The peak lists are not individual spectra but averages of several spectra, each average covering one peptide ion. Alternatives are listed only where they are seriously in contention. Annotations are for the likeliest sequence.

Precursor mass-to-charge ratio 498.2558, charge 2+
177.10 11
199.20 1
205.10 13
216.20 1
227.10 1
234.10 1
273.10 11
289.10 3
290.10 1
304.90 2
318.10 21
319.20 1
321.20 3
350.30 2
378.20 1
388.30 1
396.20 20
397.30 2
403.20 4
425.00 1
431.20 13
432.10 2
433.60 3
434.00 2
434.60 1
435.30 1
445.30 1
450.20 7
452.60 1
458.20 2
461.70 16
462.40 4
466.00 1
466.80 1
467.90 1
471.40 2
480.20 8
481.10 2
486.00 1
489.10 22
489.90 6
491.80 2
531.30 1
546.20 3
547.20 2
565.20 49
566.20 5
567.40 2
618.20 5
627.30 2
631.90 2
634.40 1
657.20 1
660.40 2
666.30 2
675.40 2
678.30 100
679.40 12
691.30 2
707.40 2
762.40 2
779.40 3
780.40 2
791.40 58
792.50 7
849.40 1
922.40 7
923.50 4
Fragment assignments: {"a2+": 177.10, "b2+": 205.10, "b3+": 318.10, "y3+": 321.20, "y7++": 396.20, "a4+": 403.20, "b4+": 431.20, "y4+": 450.20, "prec-H2O++": 489.10, "b5+": 546.20, "y5+": 565.20, "y5+ isotope": 566.20, "y6+": 678.30, "y6+ isotope": 679.40, "b7+": 762.40, "y7+": 791.40, "y7+ isotope": 792.50}
Peptide: GFIIDESSK 99%
Matched intensity: 73% | Protein match: Uncharacterized N-acetyltransferase C663.13c (SPCC663.13c, O74519)

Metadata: The analysed material came from Schizosaccharomyces pombe. Note that fragmentation was by CID. Expect fragment mass errors of up to 0.5 m/z.